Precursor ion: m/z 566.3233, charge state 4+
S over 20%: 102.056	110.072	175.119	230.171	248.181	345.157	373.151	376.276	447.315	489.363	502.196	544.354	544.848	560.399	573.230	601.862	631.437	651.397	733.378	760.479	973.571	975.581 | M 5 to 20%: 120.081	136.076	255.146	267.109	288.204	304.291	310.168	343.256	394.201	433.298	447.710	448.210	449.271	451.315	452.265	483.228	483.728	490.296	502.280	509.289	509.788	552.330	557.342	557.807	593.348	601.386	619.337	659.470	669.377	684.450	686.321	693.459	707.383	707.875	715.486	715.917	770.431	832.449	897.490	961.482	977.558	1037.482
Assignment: (+229.16)-M(+15.99)LENVEVN(+0.98)GEK(+229.16)PAK(+229.16)
Assignment confidence: fairly high, 95%
PTMs: a TMT 6/10/11-plex tag on the N-terminus, oxidation on M1, deamidation on N8, a TMT 6/10/11-plex tag on K11 and a TMT 6/10/11-plex tag on K14
Bond coverage: 10 of 13
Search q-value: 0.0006
Observed mass: 2261.264 Da
Residues whose order the peaks leave open: M1-L2, G9-E10, K11-P12
Marked peaks: 102.056 (Imm-E), 230.171 (whole tag), 376.276 (y1), 447.315 (y2), 451.315 (y4++), 490.296 (b2), 544.354 (y6++), 593.348 (y7-NH3++), 601.862 (y7++), 619.337 (b3), 651.397 (y8++), 669.377 (b4-CH4SO), 715.917 (y9++), 733.378 (b4), 832.449 (b5), 897.490 (b6-CH4SO), 961.482 (b6)

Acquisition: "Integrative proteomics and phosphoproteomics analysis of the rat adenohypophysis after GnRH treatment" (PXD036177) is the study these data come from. Origin (species): Rattus norvegicus. Recorded for this sample: material: adenohypophysis; multiplexed conditions: negative control and GnRH (gonadorelin) treated. Proteins were cut into peptides with trypsin. MS2 spectra: HCD, acquired on Q Exactive HF.